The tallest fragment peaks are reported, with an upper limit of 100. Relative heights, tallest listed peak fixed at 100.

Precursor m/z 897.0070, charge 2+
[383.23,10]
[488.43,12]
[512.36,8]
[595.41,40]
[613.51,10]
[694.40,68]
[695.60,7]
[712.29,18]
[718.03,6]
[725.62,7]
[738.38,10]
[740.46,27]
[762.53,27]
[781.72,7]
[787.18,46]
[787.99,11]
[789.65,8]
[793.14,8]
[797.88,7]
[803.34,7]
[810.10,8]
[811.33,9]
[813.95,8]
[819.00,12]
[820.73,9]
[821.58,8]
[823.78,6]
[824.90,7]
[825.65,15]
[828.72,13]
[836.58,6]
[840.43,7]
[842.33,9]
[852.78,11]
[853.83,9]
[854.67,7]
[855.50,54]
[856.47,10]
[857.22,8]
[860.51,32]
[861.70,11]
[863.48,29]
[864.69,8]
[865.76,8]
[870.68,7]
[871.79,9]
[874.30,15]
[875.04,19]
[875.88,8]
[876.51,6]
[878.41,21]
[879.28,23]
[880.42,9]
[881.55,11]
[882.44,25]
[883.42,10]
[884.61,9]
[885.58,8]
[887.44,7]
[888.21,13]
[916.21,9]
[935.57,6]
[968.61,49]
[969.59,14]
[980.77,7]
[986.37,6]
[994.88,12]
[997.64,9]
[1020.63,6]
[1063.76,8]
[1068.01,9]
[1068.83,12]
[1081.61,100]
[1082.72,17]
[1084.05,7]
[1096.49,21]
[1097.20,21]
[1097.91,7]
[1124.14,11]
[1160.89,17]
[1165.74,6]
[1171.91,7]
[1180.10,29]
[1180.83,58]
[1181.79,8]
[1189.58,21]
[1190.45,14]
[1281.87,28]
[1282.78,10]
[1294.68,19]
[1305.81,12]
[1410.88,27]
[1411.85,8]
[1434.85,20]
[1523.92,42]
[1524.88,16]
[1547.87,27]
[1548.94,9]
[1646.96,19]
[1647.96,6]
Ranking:
1) (cam)-VIIETVLLDHDEIVK 0.80
2) none of these 0.20
Observed mass: 1791.999 Da
Interpreted peaks: y(4) (488.43), y(6) (740.46), y(7) (855.50), y(8) (968.61), y(9) (1081.61), y(10) (1180.83), y(11) (1281.87), y(12) (1410.88), y(13) (1523.92), y(13)^2 (762.53), y(14)^2 (819.00), b(3) (383.23), b(4) (512.36), b(5) (613.51), b(7) (825.65), b(11) (1305.81), b(12) (1434.85), b(12)^2 (718.03), b(13) (1547.87), b(14) (1646.96), y(9)-H2O (1063.76), y(14)-H2O^2 (810.10), b(5)-H2O (595.41), b(6)-H2O (694.40), p-H2O^2 (888.21), b(6)-H2O isotope (695.60), y(7) isotope (856.47), y(8) isotope (969.59), y(9) isotope (1082.72), y(10) isotope (1181.79), y(11) isotope (1282.78), y(12) isotope (1411.85), y(13) isotope (1524.88), b(13) isotope (1548.94), b(14) isotope (1647.96)

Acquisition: Sample source (organism): Staphylococcus aureus subsp. aureus str. Newman. Conditions of this sample: strain: Newman; material: cells; medium: chemically defined medium without methionine; treatment: methionine addition after methionine deprivation; dose: 10 mM methionine; time: 60 min after methionine addition; method: Orbitrap Elite, label-free. Proteins were digested with trypsin. Fragmented by CID. Low-resolution MS/MS; allow 0.5 m/z on fragment masses.